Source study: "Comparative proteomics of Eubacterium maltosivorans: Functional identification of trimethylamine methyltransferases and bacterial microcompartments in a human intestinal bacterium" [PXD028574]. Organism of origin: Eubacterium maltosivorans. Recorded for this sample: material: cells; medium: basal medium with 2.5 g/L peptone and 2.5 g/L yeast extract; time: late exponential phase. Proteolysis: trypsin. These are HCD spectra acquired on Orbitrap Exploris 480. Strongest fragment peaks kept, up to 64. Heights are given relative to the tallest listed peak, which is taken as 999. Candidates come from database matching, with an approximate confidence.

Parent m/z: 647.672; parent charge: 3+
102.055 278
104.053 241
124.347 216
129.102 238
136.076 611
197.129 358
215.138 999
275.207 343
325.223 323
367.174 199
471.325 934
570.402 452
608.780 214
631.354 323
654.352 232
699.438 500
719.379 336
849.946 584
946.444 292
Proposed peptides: {"EIYVEKSDFMEVPVKK": "90%"}
Formula: C89H141N19O27S
Share of listed intensity explained: 83%
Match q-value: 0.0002
Organism: Eubacterium maltosivorans
Neutral mass: 1939.994 Da
Peak identities:
m/z 102.055: a1
m/z 104.053: immonium M
m/z 129.102: y1-H2O
m/z 136.076: immonium Y
m/z 197.129: VP internal
m/z 215.138: a2
m/z 275.207: y2
m/z 325.223: PVK internal
m/z 471.325: y4
m/z 570.402: y5
m/z 654.352: y11(2+)
m/z 699.438: y6
m/z 849.946: y14(2+)
m/z 946.444: b8-H2O